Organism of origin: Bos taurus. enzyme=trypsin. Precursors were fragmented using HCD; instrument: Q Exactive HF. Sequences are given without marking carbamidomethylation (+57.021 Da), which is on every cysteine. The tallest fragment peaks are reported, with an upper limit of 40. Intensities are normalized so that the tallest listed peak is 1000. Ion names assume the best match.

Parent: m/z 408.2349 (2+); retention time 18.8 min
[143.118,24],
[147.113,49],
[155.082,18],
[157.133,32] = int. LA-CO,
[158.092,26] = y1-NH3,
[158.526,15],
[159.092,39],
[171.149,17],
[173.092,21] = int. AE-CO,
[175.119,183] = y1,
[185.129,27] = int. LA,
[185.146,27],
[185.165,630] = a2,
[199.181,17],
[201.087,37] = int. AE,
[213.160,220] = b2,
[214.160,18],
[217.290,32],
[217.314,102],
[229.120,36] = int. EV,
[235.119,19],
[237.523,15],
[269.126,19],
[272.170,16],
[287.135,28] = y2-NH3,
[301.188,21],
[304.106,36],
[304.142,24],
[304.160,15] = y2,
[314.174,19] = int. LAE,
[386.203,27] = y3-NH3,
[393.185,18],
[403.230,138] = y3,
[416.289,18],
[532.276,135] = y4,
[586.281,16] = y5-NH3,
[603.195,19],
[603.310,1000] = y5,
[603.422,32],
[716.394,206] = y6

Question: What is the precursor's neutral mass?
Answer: 814.455 Da, which is the difference m/z − 1.00728 multiplied by 2.

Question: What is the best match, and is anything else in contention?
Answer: VLAEVER, 0.99